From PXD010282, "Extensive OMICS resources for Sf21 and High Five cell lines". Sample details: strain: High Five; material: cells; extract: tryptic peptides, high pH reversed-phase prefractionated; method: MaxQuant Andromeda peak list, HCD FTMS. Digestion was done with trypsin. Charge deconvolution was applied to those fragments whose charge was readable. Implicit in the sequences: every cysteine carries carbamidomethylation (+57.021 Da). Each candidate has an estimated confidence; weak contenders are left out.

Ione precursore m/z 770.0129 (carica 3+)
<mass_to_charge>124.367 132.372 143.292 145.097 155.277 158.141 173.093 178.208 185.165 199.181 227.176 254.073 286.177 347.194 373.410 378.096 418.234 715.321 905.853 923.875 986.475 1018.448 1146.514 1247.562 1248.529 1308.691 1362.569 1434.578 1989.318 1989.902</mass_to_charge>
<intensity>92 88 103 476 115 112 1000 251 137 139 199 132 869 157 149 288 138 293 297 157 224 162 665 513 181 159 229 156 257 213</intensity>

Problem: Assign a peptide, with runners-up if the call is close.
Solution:
1. TAILVDDM[+15.9949]ADTCGTICHAAEK	0.99

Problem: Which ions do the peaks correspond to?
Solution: {"173.09": "b2+", "286.18": "b3+", "1146.51": "y10+", "1247.56": "y11+", "145.10": "a2+", "905.85": "y16++", "715.32": "y6+", "378.10": "int(DDM[+15.9949])", "1362.57": "y12+", "986.48": "y9+", "227.18": "int(IL)", "347.19": "y3+", "199.18": "int(IL-CO)", "418.23": "y4+"}

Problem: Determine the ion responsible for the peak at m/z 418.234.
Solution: m/z 418.234 represents y4+, namely the last 4 residues (AAEK), charge 1+.